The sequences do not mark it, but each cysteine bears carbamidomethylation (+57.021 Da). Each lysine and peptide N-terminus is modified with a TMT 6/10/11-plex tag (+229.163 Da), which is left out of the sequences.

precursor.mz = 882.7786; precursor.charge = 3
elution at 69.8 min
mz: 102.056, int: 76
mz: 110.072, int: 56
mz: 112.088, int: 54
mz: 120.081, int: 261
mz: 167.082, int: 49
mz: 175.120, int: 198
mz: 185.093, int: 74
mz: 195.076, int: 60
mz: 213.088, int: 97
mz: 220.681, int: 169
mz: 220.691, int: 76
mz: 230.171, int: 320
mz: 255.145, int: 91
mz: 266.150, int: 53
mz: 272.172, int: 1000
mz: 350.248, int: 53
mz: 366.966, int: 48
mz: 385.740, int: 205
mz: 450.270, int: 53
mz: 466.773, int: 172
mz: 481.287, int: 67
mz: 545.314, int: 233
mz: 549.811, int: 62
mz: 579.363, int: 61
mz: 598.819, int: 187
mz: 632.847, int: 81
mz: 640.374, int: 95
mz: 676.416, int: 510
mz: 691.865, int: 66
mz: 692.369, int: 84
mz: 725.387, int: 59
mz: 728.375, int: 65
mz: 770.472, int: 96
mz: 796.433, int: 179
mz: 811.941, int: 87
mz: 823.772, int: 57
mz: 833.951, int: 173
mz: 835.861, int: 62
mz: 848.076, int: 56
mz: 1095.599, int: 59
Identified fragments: imm E 102.06, imm R-NH3 112.09, y1+ 175.12, cleaved tag 230.17, y2-NH3+ 255.15, y2+ 272.17, b5++ 385.74, y5+ 579.36, y6+ 676.42, b12++ 691.87, b12++ isotope 692.37, b5+ 770.47
Top candidate: IVRGDQPGASGDNDDDEPPPLPR
Certainty: 0.90
Alternative assignments: none
Modifications: only the fixed ones; Molecular formula: C108[13C]4H177N32[15N]O41; Theoretical neutral mass: 2645.2884 Da; Precursor mass error: +9.6 ppm; Bond coverage: 6 of 22; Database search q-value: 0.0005; Source protein: Membrane-associated progesterone receptor component 1 (Pgrmc1, O55022); Organism: Mus musculus

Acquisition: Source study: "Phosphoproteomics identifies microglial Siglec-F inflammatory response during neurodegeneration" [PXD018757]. The origin of the sample is Mus musculus. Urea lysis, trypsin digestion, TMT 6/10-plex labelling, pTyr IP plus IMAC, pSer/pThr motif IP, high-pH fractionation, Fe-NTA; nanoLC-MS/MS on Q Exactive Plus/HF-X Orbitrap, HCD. The protease used was trypsin. How were the ions fragmented? By HCD.